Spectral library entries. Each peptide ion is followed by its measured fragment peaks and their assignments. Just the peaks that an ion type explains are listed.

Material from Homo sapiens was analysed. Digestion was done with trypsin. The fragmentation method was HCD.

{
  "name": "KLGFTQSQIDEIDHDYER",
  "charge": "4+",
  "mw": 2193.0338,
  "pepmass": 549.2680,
  "peaks": [[101.071, 26, "imm Q"], [102.055, 26, "imm E"], [110.072, 78, "imm H"], [112.087, 12, "imm R-NH3"], [120.081, 52, "imm F"], [136.076, 100, "imm Y"], [143.118, 17, "internal-LG-CO"], [158.093, 8, "y1-NH3"], [171.113, 9, "internal-LG"], [175.119, 43, "y1"], [201.123, 16, "internal-ID-CO"], [216.098, 17, "internal-QS"], [217.082, 7, "internal-DE-CO"], [229.119, 10, "internal-ID"], [245.076, 14, "internal-DE"], [253.093, 15, "internal-DH"], [265.119, 23, "internal-YE-CO"], [293.114, 8, "internal-YE"], [358.161, 8, "internal-IDE"], [360.158, 11, "y5(2+)"], [417.674, 7, "y6(2+)"], [446.276, 7, "b4"], [467.227, 15, "y3"], [474.213, 9, "y7(2+)"], [529.317, 8, "b5-H2O"], [547.320, 8, "b5"], [582.253, 10, "y4"], [596.249, 26, "y9(2+)"], [652.793, 19, "y10(2+)"], [708.308, 10, "y11-NH3(2+)"], [719.314, 20, "y5"], [834.339, 23, "y6"], [947.423, 10, "y7"], [1191.490, 10, "y9"]]
}
Certainty: very high